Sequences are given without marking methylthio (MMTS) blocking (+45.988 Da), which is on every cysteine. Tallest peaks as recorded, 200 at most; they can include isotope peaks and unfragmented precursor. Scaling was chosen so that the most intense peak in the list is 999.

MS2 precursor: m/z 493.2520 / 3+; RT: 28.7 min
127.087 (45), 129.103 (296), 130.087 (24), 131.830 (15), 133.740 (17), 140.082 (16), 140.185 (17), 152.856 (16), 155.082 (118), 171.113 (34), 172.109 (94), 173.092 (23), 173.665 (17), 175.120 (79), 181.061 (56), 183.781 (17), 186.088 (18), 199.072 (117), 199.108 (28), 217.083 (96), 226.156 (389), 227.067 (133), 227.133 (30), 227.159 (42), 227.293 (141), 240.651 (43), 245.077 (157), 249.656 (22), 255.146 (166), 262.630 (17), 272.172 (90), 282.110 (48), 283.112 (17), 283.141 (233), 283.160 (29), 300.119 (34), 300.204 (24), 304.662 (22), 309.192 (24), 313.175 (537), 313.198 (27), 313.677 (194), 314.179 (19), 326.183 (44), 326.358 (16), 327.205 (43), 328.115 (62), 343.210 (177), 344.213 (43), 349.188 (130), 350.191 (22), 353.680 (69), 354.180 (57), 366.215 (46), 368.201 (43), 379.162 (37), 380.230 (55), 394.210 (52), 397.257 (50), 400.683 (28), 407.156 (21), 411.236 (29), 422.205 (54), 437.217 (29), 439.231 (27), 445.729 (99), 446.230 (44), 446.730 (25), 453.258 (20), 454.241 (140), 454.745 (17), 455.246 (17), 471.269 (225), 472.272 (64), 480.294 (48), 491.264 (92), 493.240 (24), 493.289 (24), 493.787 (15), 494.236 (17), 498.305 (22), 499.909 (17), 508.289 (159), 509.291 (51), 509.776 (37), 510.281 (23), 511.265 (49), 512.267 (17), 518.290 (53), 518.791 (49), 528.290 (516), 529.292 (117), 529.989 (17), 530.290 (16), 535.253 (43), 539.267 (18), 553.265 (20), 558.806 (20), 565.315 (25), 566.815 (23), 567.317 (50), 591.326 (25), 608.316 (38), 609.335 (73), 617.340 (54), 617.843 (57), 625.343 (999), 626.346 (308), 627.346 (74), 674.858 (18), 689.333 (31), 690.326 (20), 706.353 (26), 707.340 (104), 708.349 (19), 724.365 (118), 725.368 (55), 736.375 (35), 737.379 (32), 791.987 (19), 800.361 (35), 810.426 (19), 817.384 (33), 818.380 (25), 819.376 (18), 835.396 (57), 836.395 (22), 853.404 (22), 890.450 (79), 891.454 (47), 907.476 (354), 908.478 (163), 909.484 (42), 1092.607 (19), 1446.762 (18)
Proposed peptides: {"EDTPKPGQPGQAPR": "99%"}
Modifications: none | Chemical formula: C62H100N20O22 | Theoretical neutral mass: 1476.7321 Da | Mass error: +1.4 ppm | Neutral mass: 1476.734 Da
Fragment ions:
127.087 int. PG-CO
155.082 int. PG
171.113 int. TP-CO
172.109 y3++
175.120 y1
186.088 int. GQ
199.108 int. TP
217.083 a2
226.156 int. PK
227.067 b2-H2O
227.159 int. PK 13C
245.077 b2
255.146 y2-NH3
272.172 y2
283.141 int. PGQ
304.662 y6-NH3++
309.192 int. TPK-H2O
313.175 y6++
313.677 y6++ 13C
314.179 y6++ 13C2
326.183 y3-NH3
327.205 int. TPK
328.115 b3-H2O
343.210 y3
344.213 y3 13C
354.180 int. PGQA
380.230 int. PKPG
411.236 int. KPGQ
437.217 int. PGQPG
445.729 y9-NH3++
446.230 y9-NH3++ 13C
446.730 y9-NH3++ 13C2
453.258 y4-H2O
454.241 y9++
454.745 y9++ 13C
455.246 y9++ 13C2
471.269 y4
472.272 y4 13C
508.289 int. PKPGQ
509.291 int. PKPGQ 13C
509.776 y10-NH3++
510.281 y10-NH3++ 13C
511.265 y5-NH3
512.267 y5-NH3 13C
518.290 y10++
518.791 y10++ 13C
528.290 y5
529.292 y5 13C
553.265 b5-H2O
566.815 y11++
608.316 y6-NH3
617.340 y12++
617.843 y12++ 13C
625.343 y6
626.346 y6 13C
627.346 y6 13C2
674.858 y13++
707.340 b7-H2O
708.349 b7-H2O 13C
736.375 y7-NH3
737.379 y7-NH3 13C
810.426 y8
835.396 b8-H2O
836.395 b8-H2O 13C
853.404 b8
890.450 y9-NH3
891.454 y9-NH3 13C
907.476 y9
908.478 y9 13C
909.484 y9 13C2

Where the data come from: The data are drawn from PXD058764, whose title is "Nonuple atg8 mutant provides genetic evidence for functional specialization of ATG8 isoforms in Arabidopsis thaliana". The sample was sourced from Arabidopsis thaliana. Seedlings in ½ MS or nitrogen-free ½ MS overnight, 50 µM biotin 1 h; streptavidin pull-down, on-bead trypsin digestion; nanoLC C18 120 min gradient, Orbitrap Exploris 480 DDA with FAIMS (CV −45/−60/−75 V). Experimental condition: strain: Col-0; material: seedlings, 7-day-old; extract: streptavidin pull-down of biotinylated proteins, on-bead trypsin digest. Protease for the digest: trypsin. Fragmentation: HCD; instrument: Orbitrap Exploris 480.